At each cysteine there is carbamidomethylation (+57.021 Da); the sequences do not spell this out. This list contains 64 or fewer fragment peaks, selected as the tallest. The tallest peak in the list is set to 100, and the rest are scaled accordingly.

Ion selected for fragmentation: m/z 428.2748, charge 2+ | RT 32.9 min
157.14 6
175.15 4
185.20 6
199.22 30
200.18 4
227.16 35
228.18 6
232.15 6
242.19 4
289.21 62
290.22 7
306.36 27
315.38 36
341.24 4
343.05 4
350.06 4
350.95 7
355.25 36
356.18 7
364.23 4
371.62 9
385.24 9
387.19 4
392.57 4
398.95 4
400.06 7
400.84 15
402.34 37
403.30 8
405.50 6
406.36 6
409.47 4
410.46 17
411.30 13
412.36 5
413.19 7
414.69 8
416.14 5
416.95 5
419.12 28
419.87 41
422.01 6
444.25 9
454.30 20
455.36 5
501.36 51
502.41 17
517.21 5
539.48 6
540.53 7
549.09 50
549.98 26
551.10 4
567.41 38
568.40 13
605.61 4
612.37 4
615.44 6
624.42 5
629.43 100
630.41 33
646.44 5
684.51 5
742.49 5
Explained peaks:
175.15 y1 +R
232.15 y2 +G
289.21 y3 +G
402.34 y4 +L
501.36 y5 +V
629.43 y6 +Q
315.38 y6^2+
742.49 y7 +L
227.16 b2 +LL
355.25 b3 +Q
454.30 b4 +V
567.41 b5 +L
624.42 b6 +G
157.14 y1-18
385.24 y4-17
612.37 y6-17
199.22 a2
419.12 prec-18^2+
356.18 b3 13C
403.30 y4 13C
455.36 b4 13C
502.41 y5 13C
568.40 b5 13C
630.41 y6 13C
Sequence: LLQVLGGR, probability 0.99
Elemental formula: C38H70N12O10
Precursor mass error: +1.5 ppm
Matched intensity: 62%
Backbone bonds with an ion: 7 of 7
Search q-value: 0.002

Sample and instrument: Conditions of this sample: run type: standard; material: synthetic tryptic peptide pool. Mass spectrometer Orbitrap Fusion ETD, fragmentation CID. Fragment tolerance: 0.5 m/z. Source: synthetic peptides.